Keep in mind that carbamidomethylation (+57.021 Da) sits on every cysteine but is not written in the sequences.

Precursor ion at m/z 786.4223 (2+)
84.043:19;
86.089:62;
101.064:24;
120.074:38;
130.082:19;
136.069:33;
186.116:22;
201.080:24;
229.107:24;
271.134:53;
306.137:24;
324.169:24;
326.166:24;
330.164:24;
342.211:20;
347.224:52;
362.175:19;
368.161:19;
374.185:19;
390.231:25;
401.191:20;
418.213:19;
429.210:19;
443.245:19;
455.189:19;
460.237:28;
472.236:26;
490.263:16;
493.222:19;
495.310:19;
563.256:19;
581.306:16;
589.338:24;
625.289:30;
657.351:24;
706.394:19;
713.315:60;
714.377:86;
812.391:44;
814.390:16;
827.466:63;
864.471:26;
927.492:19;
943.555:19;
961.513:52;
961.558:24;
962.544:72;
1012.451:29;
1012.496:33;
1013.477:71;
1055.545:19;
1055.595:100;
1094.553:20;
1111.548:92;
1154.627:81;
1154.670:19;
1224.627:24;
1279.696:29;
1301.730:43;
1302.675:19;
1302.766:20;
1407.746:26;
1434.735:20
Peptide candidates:
1. AAQFVDLLGYFSLK (confident)
Mods: none
Molecular formula: C76H114N16O20
Calculated monoisotopic mass: 1570.8395 Da
Precursor error: -6.0 ppm
Matched intensity: 28%
Bonds covered: 7 of 13
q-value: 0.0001
From protein: E3 ubiquitin-protein ligase UBR4 (UBR4, Q5T4S7)
Residues: 3465-3478
Precursor neutral mass: 1570.830 Da
Order not shown by the fragments: A1-Q3, D6-L7, Y10-F11, S12-K14
Explained peaks: immonium Q-NH3 (84.043) | y3 (347.224) | int GYF (368.161) | b4 (418.213) | int GYFS (455.189) | y5 (657.351) | y12-H2O 2+ (706.394) | y6 (714.377) | y7 (827.466) | y9 (1055.595) | y10 (1154.627) | y11 (1301.730) | b13-H2O (1407.746)

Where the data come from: Source species: Homo sapiens. Sample conditions: strain: induced pluripotent stem cell line 606A1, passage 46; material: cell lysate. Digestion enzyme: trypsin. Spectrometer: TripleTOF 5600.